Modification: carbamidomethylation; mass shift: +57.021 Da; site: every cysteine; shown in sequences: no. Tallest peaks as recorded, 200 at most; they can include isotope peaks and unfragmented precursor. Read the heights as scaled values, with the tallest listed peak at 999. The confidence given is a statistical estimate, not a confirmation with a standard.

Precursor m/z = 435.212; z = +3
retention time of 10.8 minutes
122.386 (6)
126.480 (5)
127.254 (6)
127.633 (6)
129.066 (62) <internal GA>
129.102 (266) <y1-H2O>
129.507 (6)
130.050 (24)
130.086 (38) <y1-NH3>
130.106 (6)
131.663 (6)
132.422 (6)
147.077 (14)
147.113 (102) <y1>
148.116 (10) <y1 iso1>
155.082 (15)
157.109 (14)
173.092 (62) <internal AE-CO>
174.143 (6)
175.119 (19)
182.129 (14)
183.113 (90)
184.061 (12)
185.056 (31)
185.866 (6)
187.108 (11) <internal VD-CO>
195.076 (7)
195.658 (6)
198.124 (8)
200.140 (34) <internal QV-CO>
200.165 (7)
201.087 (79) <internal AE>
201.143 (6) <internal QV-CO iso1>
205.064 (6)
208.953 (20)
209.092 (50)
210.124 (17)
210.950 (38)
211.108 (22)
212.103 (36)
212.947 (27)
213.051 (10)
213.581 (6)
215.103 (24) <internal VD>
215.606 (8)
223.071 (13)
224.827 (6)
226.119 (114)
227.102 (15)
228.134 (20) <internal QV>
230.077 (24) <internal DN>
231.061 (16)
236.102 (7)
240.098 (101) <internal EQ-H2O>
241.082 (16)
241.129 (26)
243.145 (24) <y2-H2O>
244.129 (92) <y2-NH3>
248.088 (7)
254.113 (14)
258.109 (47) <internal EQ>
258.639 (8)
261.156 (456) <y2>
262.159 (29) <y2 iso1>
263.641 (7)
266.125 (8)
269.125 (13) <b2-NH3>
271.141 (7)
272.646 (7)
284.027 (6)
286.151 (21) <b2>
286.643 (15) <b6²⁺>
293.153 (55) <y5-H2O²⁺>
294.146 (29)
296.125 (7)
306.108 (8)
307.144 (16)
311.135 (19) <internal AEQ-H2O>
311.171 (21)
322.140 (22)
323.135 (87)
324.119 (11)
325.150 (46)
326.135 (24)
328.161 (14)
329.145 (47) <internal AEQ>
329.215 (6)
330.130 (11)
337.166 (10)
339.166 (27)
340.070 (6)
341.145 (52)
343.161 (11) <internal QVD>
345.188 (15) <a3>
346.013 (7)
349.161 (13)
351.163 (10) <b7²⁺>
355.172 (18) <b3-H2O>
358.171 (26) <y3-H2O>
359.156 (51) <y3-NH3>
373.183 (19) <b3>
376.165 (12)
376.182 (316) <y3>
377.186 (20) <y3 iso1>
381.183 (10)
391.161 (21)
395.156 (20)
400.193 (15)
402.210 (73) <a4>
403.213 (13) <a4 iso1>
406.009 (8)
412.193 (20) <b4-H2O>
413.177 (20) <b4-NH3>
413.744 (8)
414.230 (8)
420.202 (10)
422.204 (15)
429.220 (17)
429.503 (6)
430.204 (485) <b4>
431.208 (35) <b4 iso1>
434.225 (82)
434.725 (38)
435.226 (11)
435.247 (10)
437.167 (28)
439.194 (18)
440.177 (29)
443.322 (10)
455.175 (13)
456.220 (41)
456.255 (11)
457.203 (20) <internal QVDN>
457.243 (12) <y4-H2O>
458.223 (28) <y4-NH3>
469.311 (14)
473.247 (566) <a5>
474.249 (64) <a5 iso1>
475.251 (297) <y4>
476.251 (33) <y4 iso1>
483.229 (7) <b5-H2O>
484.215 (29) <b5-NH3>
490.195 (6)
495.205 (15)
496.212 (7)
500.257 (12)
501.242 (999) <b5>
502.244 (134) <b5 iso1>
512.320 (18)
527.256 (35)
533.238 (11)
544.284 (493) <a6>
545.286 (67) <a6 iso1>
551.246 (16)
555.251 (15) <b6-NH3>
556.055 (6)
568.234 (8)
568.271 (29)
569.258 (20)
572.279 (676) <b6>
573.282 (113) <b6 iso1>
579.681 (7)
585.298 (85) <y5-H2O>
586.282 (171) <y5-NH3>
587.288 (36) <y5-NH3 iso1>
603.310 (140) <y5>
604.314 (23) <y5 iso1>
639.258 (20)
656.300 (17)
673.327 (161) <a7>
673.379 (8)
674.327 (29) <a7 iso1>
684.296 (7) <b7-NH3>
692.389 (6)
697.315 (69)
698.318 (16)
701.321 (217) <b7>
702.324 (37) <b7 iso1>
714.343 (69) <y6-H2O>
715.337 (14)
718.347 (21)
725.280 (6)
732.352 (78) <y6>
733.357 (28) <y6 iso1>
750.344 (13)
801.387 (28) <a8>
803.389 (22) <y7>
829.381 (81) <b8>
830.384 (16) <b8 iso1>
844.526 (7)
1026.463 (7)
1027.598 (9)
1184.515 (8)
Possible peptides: {"RESGAAEQVDNK": 0.99}
Modified residues: none
Explained intensity: 78%
Protein match: Rabankyrin-5 (ANKFY1, Q9P2R3)
Taxon: Homo sapiens

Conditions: The sample was prepared from Homo sapiens. Sample details: clinical group: histologically normal; time: adult; material: monocytes; extract: basic reversed-phase peptide fractionation; method: basic reversed-phase fractionation, LTQ Orbitrap Elite; fraction: 18. Peptides were generated by digestion with trypsin. Acquired with HCD fragmentation.